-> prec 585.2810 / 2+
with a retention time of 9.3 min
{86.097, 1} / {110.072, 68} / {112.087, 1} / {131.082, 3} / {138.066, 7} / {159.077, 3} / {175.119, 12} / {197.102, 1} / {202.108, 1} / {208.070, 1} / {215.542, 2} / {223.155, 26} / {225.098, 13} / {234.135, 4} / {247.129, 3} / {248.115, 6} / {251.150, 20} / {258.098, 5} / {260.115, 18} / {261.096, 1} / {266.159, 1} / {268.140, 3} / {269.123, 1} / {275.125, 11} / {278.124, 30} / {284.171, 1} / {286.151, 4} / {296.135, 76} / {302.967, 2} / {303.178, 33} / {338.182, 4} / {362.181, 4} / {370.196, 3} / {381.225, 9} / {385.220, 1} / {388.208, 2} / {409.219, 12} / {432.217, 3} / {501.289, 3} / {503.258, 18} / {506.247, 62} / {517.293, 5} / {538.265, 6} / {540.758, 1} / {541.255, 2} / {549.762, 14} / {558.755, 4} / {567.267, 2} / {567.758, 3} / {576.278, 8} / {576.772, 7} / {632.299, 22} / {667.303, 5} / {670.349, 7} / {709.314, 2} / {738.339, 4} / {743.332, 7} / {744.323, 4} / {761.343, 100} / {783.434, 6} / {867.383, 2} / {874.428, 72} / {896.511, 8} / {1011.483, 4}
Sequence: ASHIEEAEQR
Probability correct: 0.99
Elemental formula: C47H76N16O19
Calculated mass: 1168.5473 Da
Explained intensity: 85%
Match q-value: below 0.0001
What each peak is:
{86.097, 1} L/I immonium / {110.072, 68} H immonium / {112.087, 1} R-NH3 immonium / {131.082, 3} a2 / {138.066, 7} none / {159.077, 3} b2 / {175.119, 12} y1 / {197.102, 1} internal SH-CO / {202.108, 1} none / {208.070, 1} none / {215.542, 2} none / {223.155, 26} internal HI-CO / {225.098, 13} internal SH / {234.135, 4} none / {247.129, 3} none / {248.115, 6} none / {251.150, 20} internal HI / {258.098, 5} none / {260.115, 18} none / {261.096, 1} none / {266.159, 1} none / {268.140, 3} a3 / {269.123, 1} none / {275.125, 11} none / {278.124, 30} b3-H2O / {284.171, 1} none / {286.151, 4} y2-NH3 / {296.135, 76} b3 / {302.967, 2} none / {303.178, 33} y2 / {338.182, 4} internal SHI / {362.181, 4} none / {370.196, 3} none / {381.225, 9} a4 / {385.220, 1} none / {388.208, 2} none / {409.219, 12} b4 / {432.217, 3} y3 / {501.289, 3} none / {503.258, 18} y4 / {506.247, 62} y8(2+) / {517.293, 5} none / {538.265, 6} b5 / {540.758, 1} y9-H2O(2+) / {541.255, 2} y9-H2O(2+) iso1 / {549.762, 14} y9(2+) / {558.755, 4} none / {567.267, 2} none / {567.758, 3} none / {576.278, 8} p-H2O(2+) / {576.772, 7} p-NH3(2+) / {632.299, 22} y5 / {667.303, 5} b6 / {670.349, 7} none / {709.314, 2} none / {738.339, 4} b7 / {743.332, 7} y6-H2O / {744.323, 4} y6-NH3 / {761.343, 100} y6 / {783.434, 6} none / {867.383, 2} b8 / {874.428, 72} y7 / {896.511, 8} none / {1011.483, 4} y8

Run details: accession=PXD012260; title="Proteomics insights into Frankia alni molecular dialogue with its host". Taxonomy: Frankia alni ACN14a. Sample conditions: strain: ACN14a. Digestion: trypsin. Data acquired on Q Exactive.